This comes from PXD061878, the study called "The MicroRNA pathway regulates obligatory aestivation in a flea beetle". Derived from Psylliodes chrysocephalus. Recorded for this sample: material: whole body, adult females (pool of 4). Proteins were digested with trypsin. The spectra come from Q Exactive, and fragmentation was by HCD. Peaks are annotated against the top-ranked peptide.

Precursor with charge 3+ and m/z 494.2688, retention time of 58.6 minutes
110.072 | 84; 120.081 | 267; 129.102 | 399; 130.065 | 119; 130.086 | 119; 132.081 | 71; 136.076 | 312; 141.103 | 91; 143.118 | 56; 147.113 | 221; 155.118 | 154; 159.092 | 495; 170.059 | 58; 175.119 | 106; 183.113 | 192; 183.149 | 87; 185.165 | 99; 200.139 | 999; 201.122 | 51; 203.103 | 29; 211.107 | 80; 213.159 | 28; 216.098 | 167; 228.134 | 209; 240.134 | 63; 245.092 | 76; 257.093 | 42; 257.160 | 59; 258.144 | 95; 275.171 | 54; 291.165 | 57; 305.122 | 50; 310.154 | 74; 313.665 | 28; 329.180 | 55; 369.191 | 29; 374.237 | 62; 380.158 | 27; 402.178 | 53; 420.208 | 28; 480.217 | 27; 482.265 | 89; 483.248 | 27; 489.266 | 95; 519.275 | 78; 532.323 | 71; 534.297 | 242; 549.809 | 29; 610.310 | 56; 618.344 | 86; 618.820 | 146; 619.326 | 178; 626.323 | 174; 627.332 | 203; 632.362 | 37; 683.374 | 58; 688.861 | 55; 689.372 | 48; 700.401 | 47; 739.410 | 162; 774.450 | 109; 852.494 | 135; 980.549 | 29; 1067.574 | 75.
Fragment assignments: {"a2": 200.139, "imm W": 159.092, "y1-H2O": 129.102, "y9 2+": 534.297, "y1": 147.113, "b2": 228.134, "y10 2+": 627.332, "y10-NH3 2+ isotope": 619.326, "y5": 626.323, "internal SQ": 216.098, "y6": 739.410, "y10-NH3 2+": 618.820, "y7": 852.494, "y1-NH3": 130.086, "y4": 489.266, "y2-NH3": 258.144, "y8-NH3 2+": 482.265, "imm H": 110.072, "b2-NH3": 211.107, "y9": 1067.574, "y3": 374.237, "y2-H2O": 257.160, "internal SQI": 329.180, "y2": 275.171, "internal WSQ": 402.178, "y8": 980.549, "y5 2+": 313.665, "internal HDVQ": 480.217}
Top hit: NLWSQILHDVQK
Match confidence: 99%
Alternative assignments: none found
Mods: none; Elemental formula: C67H105N19O19; Theoretical neutral mass: 1479.7834 Da; Error: +0.8 ppm; Matched intensity: 62%; Bonds covered: 10 of 11; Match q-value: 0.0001; From protein: Dynein light intermediate chain (PSYICH_LOCUS3341, A0A9P0CMZ5); Species: Psylliodes chrysocephalus; Measured neutral mass: 1479.785 Da